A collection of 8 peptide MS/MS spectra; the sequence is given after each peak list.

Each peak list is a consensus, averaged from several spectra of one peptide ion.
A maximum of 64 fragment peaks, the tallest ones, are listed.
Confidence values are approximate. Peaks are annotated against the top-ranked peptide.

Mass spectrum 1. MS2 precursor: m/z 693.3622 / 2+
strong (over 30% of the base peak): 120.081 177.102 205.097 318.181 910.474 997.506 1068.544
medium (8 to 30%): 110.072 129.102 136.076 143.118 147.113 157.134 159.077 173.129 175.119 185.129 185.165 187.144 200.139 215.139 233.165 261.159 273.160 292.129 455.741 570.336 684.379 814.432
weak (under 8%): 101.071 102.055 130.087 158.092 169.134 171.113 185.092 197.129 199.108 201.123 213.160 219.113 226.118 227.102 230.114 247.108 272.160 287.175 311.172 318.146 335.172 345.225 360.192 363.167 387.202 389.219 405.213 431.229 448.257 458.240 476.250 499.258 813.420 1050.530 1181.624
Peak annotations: 175.119: y1 +R | 345.225: y3 +GI | 570.336: y5 +PQ | 684.379: y6 +N | 813.420: y7 +E | 910.474: y8 +P | 455.741: y8^2 | 997.506: y9 +S | 499.258: y9^2 | 1068.544: y10 +A | 1181.624: y11 +L | 205.097: b2 +GF | 318.181: b3 +L | 389.219: b4 +A | 476.250: b5 +S | 158.092: y1-NH3 | 1050.530: y10-H2O | 458.240: b5-H2O | 177.102: a2 | 448.257: a5 | 143.118: internal-GI-CO | 157.134: internal-LA-CO | 159.077: internal-AS | 171.113: internal-GI | 185.092: internal-SP | 185.129: internal-LA | 199.108: internal-PE-CO | 226.118: internal-PQ | 227.102: internal-PE | 233.165: internal-FL-CO | 261.159: internal-FL | 272.160: internal-LAS | 101.071: immonium Q | 102.055: immonium E | 120.081: immonium F
Likeliest peptide: GFLASPENPQGIR
Assignment confidence: 99%
Cleavages seen: 9 of 12

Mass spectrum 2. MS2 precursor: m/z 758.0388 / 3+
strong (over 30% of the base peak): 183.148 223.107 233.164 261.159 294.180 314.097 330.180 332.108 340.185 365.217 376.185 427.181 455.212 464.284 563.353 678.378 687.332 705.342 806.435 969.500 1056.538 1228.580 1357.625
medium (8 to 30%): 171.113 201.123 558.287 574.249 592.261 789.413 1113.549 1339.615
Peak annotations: 294.180: y2 +FK | 365.217: y3 +A | 464.284: y4 +V | 563.353: y5 +V | 678.378: y6 +D | 806.435: y7 +Q | 969.500: y8 +Y | 1056.538: y9 +S | 1113.549: y10 +G | 1228.580: y11 +N(+0.98) | 1357.625: y12 +E | 261.159: b2 +FL | 376.185: b3 +D | 592.261: b5 +ES | 705.342: b6 +L | 789.413: y7-NH3 | 1339.615: y12-H2O | 574.249: b5-H2O | 687.332: b6-H2O | 233.164: a2 | 171.113: internal-VA | 201.123: internal-SL | 314.097: internal-DES-H2O | 332.108: internal-DES | 340.185: internal-PLE | 455.212: internal-PLEN(+0.98)
Likeliest peptide: FLDESLPLEN(+0.98)GSYQDVVAFK
Assignment confidence: 99%
Cleavages seen: 15 of 19

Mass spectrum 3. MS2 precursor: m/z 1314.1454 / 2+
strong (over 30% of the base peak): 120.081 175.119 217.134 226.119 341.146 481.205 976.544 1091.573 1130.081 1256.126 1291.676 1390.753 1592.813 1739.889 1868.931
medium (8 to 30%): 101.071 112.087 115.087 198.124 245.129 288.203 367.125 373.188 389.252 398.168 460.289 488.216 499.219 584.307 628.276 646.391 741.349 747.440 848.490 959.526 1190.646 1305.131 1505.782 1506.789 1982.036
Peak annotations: 175.119: y1 +R | 288.203: y2 +L | 389.252: y3 +T | 646.391: y6 +GSI | 747.440: y7 +T | 848.490: y8 +T | 976.544: y9 +Q | 1091.573: y10 +D | 1190.646: y11 +V | 1291.676: y12 +T | 1390.753: y13 +V | 1505.782: y14 +D | 1592.813: y15 +S | 1739.889: y16 +F | 1868.931: y17 +E | 245.129: b2 +FP | 373.188: b3 +Q | 488.216: b4 +D | 959.526: y9-NH3 | 628.276: b6-H2O | 217.134: a2 | 1305.131: precursor-H2O^2 | 198.124: internal-PQ-CO | 226.119: internal-PQ | 341.146: internal-PQD | 398.168: internal-PQDG | 499.219: internal-PQDGT | 101.071: immonium Q | 112.087: immonium R-NH3 | 120.081: immonium F | 1506.789: y14 13C
Likeliest peptide: FPQDGTLEFSDVTVDQTTGSITLR
Assignment confidence: 99%
Cleavages seen: 18 of 23

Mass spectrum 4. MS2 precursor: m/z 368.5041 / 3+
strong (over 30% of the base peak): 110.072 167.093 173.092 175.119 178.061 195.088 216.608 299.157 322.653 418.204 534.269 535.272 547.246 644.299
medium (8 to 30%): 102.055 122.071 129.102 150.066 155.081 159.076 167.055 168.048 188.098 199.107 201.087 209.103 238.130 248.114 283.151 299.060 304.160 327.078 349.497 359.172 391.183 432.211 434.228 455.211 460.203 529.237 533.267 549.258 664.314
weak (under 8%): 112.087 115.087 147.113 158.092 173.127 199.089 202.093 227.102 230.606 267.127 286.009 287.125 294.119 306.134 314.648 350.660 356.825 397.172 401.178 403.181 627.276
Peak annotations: 175.119: y1 +R | 304.160: y2 +E | 418.204: y3 +N | 547.246: y4 +E | 644.299: y5 +P | 322.653: y5^2 | 391.183: y6^2 +H | 455.211: y8^2 +AG | 349.497: y9^3 +H | 195.088: b2 +GH | 460.203: b5 +AGH | 230.606: b5^2 | 158.092: y1-NH3 | 401.178: y3-NH3 | 529.237: y4-H2O | 627.276: y5-NH3 | 248.114: b3-H2O | 167.093: a2 | 238.130: a3 | 432.211: a5 | 199.107: internal-PE-CO | 209.103: internal-HA | 227.102: internal-PE | 403.181: internal-HAGH | 102.055: immonium E | 110.072: immonium H | 112.087: immonium R-NH3
Likeliest peptide: GHAGHPENER
Assignment confidence: 99%
Cleavages seen: 8 of 9

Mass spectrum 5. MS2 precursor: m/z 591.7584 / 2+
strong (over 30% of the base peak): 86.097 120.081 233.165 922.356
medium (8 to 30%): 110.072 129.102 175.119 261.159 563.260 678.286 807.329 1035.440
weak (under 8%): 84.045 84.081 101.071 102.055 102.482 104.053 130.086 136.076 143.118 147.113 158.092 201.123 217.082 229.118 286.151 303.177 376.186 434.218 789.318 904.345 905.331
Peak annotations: 175.119: y1 +R | 303.177: y2 +Q | 434.218: y3 +M | 563.260: y4 +E | 678.286: y5 +D | 807.329: y6 +E | 922.356: y7 +D | 1035.440: y8 +L | 261.159: b2 +FL | 376.186: b3 +D | 158.092: y1-NH3 | 286.151: y2-NH3 | 789.318: y6-H2O | 904.345: y7-H2O | 905.331: y7-NH3 | 233.165: a2 | 201.123: internal-LD-CO | 229.118: internal-LD | 84.045: immonium E-H2O | 86.097: immonium L/I | 101.071: immonium Q | 102.055: immonium E | 104.053: immonium M | 120.081: immonium F
Likeliest peptide: FLDEDEMQR
Assignment confidence: 99%
Cleavages seen: 8 of 8

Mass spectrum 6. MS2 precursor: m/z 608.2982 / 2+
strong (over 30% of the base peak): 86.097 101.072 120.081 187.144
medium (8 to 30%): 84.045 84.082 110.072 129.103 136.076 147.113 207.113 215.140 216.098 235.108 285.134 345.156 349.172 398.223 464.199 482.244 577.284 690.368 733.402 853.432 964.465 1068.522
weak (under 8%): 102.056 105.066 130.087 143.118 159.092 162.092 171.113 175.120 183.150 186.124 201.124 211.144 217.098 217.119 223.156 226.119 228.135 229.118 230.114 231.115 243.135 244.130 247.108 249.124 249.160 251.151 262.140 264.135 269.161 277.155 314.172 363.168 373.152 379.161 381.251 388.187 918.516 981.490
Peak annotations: 147.113: y1 +K | 262.140: y2 +D | 349.172: y3 +S | 464.199: y4 +D | 577.284: y5 +L | 690.368: y6 +L | 853.432: y7 +Y | 981.490: y8 +Q | 1068.522: y9 +S | 235.108: b2 +FS | 363.168: b3 +Q | 129.103: y1-H2O | 130.087: y1-NH3 | 244.130: y2-H2O | 964.465: y8-NH3 | 482.244: y8-H2O^2 | 217.098: b2-H2O | 345.156: b3-H2O | 207.113: a2 | 201.124: internal-LD-CO | 216.098: internal-SQ | 229.118: internal-LD | 249.160: internal-YL-CO | 277.155: internal-YL | 379.161: internal-SQY | 84.045: immonium Q-NH3 | 84.082: immonium K-NH3 | 86.097: immonium L/I | 101.072: immonium Q | 120.081: immonium F | 136.076: immonium Y
Likeliest peptide: FSQYLLDSDK
Assignment confidence: 99%
Cleavages seen: 9 of 9

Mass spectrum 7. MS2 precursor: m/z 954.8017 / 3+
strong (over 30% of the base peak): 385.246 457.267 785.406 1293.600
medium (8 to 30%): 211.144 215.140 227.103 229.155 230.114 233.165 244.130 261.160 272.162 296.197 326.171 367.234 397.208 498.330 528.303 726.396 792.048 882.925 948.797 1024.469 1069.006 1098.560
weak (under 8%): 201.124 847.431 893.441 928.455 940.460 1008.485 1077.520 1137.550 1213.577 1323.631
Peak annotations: 726.396: y6 | 928.455: y8 +SD | 1098.560: y10 +GL | 1213.577: y11 +D | 785.406: y14^2 +SRL | 893.441: y16^2 +TD | 1008.485: y18^2 +TE | 261.160: b2 +FL | 847.431: b7 | 1077.520: b9 +TE | 1293.600: b11 +TD | 882.925: b15^2 | 1069.006: b19^2 | 233.165: a2 | 948.797: precursor-H2O^3 | 201.124: internal-LS
Likeliest peptide: FLIDSRDTETDSRLDGLSDAFSVFR
Assignment confidence: 90%
Cleavages seen: 8 of 24

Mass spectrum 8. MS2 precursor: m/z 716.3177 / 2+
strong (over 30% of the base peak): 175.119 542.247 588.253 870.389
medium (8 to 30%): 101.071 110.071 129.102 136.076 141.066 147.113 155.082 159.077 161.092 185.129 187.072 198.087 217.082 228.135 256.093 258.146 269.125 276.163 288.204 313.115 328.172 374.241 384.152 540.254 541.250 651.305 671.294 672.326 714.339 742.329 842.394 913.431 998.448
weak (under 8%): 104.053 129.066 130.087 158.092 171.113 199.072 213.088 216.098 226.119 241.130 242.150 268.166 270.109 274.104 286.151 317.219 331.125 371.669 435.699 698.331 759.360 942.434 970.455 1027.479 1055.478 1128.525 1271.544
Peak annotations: 161.092: y2 +AA | 328.172: b4 | 540.254: b6 +PD | 671.294: b7 +M | 742.329: b8 +A | 371.669: b8^2 | 870.389: b9 +Q | 435.699: b9^2 | 998.448: b11 +AG | 1055.478: b12 +G | 1271.544: b14 +TD | 714.339: a8 | 842.394: a9 | 970.455: a11 | 1027.479: a12 | 101.071: immonium Q | 104.053: immonium M
Likeliest peptide: GGGRPDMAQAGGTDAA
Assignment confidence: 99%
Cleavages seen: 8 of 15

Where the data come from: Sample source (organism): Escherichia coli. MS2 fragmentation method: HCD.